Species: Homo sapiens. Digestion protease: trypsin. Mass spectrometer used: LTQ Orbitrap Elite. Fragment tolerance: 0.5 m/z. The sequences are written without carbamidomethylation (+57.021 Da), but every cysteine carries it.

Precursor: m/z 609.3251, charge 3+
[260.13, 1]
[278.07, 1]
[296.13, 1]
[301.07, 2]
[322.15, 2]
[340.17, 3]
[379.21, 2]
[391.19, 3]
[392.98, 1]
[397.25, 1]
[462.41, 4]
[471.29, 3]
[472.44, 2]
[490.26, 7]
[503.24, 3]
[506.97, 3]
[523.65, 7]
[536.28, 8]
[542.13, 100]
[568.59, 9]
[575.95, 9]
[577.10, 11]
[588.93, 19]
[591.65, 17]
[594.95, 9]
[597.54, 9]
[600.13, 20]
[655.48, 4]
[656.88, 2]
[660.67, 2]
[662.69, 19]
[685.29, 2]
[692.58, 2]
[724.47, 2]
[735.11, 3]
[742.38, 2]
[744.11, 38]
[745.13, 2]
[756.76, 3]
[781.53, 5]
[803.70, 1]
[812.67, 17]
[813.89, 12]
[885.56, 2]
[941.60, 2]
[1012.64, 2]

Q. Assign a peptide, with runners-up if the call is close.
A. TTHYTPLACGSNPLK[Label:2H(4)]R[Label:13C(6)], very strong, 99%

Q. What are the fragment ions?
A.
781.53	y7+
391.19	y7++
941.60	y8+ +C
471.29	y8++
506.97	y9++ +A
662.69	y12++ +TPL
744.11	y13++ +Y
812.67	y14++ +H
542.13	y14+++
575.95	y15+++ +T
340.17	b3+ +TTH
503.24	b4+ +Y
885.56	b8+
462.41	y8-H2O++
735.11	y13-H2O++
322.15	b3-H2O+

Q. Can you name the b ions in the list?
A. b3, b4 and b8.

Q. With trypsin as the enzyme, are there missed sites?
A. No.

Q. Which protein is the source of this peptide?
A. H/ACA ribonucleoprotein complex subunit DKC1 (DKC1, O60832), residues 66 to 81.

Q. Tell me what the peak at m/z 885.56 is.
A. m/z 885.56 is labelled b8+, which refers to the first 8 residues (TTHYTPLA), charge 1+.